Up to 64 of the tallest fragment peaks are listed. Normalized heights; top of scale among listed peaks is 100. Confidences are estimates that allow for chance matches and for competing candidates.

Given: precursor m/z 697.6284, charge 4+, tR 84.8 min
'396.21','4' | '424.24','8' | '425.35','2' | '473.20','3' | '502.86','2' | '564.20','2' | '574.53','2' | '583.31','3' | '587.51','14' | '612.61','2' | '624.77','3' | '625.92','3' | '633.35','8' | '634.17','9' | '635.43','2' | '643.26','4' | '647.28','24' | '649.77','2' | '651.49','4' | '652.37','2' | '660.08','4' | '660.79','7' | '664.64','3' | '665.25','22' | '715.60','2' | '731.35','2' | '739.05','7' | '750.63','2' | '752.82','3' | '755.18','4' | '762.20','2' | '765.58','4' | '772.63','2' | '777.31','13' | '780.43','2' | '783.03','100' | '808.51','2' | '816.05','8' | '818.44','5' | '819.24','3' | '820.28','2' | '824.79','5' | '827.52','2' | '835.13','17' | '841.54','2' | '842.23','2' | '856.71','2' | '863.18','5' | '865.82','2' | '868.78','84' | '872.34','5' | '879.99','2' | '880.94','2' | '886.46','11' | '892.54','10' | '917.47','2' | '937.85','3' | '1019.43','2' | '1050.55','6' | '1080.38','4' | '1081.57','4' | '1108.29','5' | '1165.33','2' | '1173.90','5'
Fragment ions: 731.35 = y6; 818.44 = y7 +S; 917.47 = y8 +V; 633.35 = y11++ +GKY; 783.03 = y20+++; 835.13 = y22+++ +GV; 892.54 = y24+++ +AT; 424.24 = b5-H2O; 868.78 = y23+++ or y15++; 425.35 = b5-H2O isotope
Match: LATGVPIVYHLDKDGKYVSKELIDN, 0.99
Modifications: none
Elemental formula: C127H203N31O39
Calculated monoisotopic mass: 2786.4854 Da
Matched intensity: 49%
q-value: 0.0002
Species: Schizosaccharomyces pombe
Measured neutral mass: 2786.484 Da
Order not fixed by the main ion series: A2-T3, G4-V5, P6-D14, G15-Y17, K20-N25

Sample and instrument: The sample was taken from Schizosaccharomyces pombe OY26. Conditions of this sample: strain: oy26; material: whole cell lysate; extract: in-gel digest with GluC. The proteins had been digested by Glu-C. Mass spectrometer: LTQ Orbitrap Elite. Fragmentation method: CID. MS2 resolution: low (0.5 m/z tolerance).